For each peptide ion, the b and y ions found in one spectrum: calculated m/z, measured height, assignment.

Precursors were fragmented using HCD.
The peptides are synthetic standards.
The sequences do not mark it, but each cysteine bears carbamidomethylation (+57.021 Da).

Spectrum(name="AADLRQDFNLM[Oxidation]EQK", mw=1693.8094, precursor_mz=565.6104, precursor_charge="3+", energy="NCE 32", masses=[143.081,147.113,258.108,275.171,332.670,385.693,404.214,527.294,551.249,572.791,646.309,655.352,662.819,664.333,719.361,770.379,776.875,778.376,812.393,917.448,925.445,1031.490,1040.472,1144.575], heights=[57.0,24.0,23.0,20.0,6.0,5.0,13.0,3.0,42.0,3.0,3.0,2.0,13.0,29.0,46.0,55.0,100.0,30.0,36.0,17.0,7.0,21.0,2.0,3.0], assignment=["b2","y1","b3","y2","y5²⁺","b7²⁺","y3","b5","y4","b10²⁺","b11²⁺","b6","y10²⁺","y5","y11²⁺","b7","y12²⁺","y6","y13²⁺","b8","y7","b9","y8","b10"])

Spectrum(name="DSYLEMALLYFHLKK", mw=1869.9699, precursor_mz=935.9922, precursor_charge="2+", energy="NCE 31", masses=[147.113,203.066,275.208,366.130,388.292,479.214,525.351,608.256,632.368,672.419,696.889,739.297,753.431,810.334,834.963,835.482,923.418,948.567,1036.502,1061.651,1132.688,1263.728,1392.771,1483.693,1505.855], heights=[15.4,12.3,27.7,100.0,18.5,44.6,55.4,43.1,7.7,46.1,7.7,18.5,15.4,30.8,3.1,78.5,16.9,63.1,7.7,64.6,76.9,70.8,58.4,1.5,18.5], assignment=["y1","b2","y2","b3","y3","b4","y4","b5","y10²⁺","y5","y11²⁺","b6","y12²⁺","b7","y13²⁺","y6","b8","y7","b9","y8","y9","y10","y11","b12","y12"])

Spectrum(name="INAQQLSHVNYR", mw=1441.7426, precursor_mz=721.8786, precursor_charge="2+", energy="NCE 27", masses=[175.119,228.134,299.171,427.230,452.225,508.767,551.294,555.289,572.797,608.315,665.337,688.353,775.385,888.469,991.532,1016.527,1144.586,1215.623], heights=[18.0,44.0,26.0,15.0,33.0,10.0,18.0,27.0,27.0,99.0,56.0,47.0,100.0,77.0,12.0,56.0,27.0,32.0], assignment=["y1","b2","b3","b4","y3","y8²⁺","y4","b5","y9²⁺","y10²⁺","y11²⁺","y5","y6","y7","b9","y8","y9","y10"])

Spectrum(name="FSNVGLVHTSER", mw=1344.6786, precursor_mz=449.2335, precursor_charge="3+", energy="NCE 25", masses=[175.119,235.108,315.154,349.151,364.688,391.194,421.230,448.219,449.741,492.241,499.275,556.296,599.812,629.300,728.369,841.453,898.474,997.543], heights=[4.0,24.0,15.0,9.0,10.0,6.0,7.0,2.0,77.0,20.0,35.0,69.0,100.0,40.0,24.0,5.0,31.0,3.0], assignment=["y1","b2","y5²⁺","b3","y6²⁺","y3","y7²⁺","b4","y8²⁺","y4","y9²⁺","y10²⁺","y11²⁺","y5","y6","y7","y8","y9"])

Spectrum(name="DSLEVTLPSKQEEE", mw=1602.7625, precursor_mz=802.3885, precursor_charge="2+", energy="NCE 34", masses=[148.060,203.066,277.103,316.150,406.146,445.193,480.238,534.204,544.261,645.309,662.299,749.331,758.393,846.384,959.468,1060.516,1159.584,1198.631,1288.627,1327.674], heights=[13.0,13.0,4.0,23.0,2.0,46.0,1.0,5.0,9.0,9.0,14.0,7.0,2.0,100.0,14.0,12.0,6.0,1.0,2.0,2.0], assignment=["y1","b2","y2","b3","y3","b4","y8²⁺","y4","b5","b6","y5","y6","b7","y7","y8","y9","y10","b11","y11","b12"])

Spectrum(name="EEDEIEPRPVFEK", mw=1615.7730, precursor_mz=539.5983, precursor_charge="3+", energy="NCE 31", masses=[147.113,259.092,276.155,310.176,374.119,388.227,423.224,436.753,501.274,522.292,557.816,619.345,622.338,679.851,744.372,872.499,1001.541,1114.625], heights=[16.0,4.0,5.0,1.0,2.0,1.0,5.0,100.0,54.0,1.0,58.0,5.0,25.0,59.0,5.0,18.0,5.0,1.0], assignment=["y1","b2","y2","y5²⁺","b3","y6²⁺","y3","y7²⁺","y8²⁺","y4","y9²⁺","y5","y10²⁺","y11²⁺","y12²⁺","y7","y8","y9"])

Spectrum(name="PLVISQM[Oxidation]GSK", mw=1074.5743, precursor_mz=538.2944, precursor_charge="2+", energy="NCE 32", masses=[147.113,211.144,234.145,291.166,310.213,423.297,438.202,566.260,653.292,766.376,865.445,978.529], heights=[2.0,100.0,1.0,4.0,40.0,3.0,7.0,4.0,42.0,55.0,69.0,20.0], assignment=["y1","b2","y2","y3","b3","b4","y4","y5","y6","y7","y8","y9"])

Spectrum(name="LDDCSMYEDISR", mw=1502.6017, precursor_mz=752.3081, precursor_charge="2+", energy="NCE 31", masses=[175.119,229.118,262.151,344.145,375.235,490.262,619.305,782.368,913.408,1000.440,1160.471,1275.498,1390.525], heights=[16.0,28.0,24.0,34.0,29.0,26.0,47.0,100.0,69.0,92.0,25.0,34.0,26.0], assignment=["y1","b2","y2","b3","y3","y4","y5","y6","y7","y8","y9","y10","y11"])

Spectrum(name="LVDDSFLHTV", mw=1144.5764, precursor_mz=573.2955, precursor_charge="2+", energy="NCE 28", masses=[110.071,118.086,213.160,219.134,328.187,356.193,443.214,469.277,516.753,530.246,616.345,703.377,818.404,933.431,1032.500], heights=[3.0,2.0,40.0,3.0,7.0,24.0,2.0,6.0,2.0,1.0,5.0,12.0,12.0,100.0,17.0], assignment=["imm H","y1","b2","y2","b3","y3","b4","y4","y9²⁺","b5","y5","y6","y7","y8","y9"])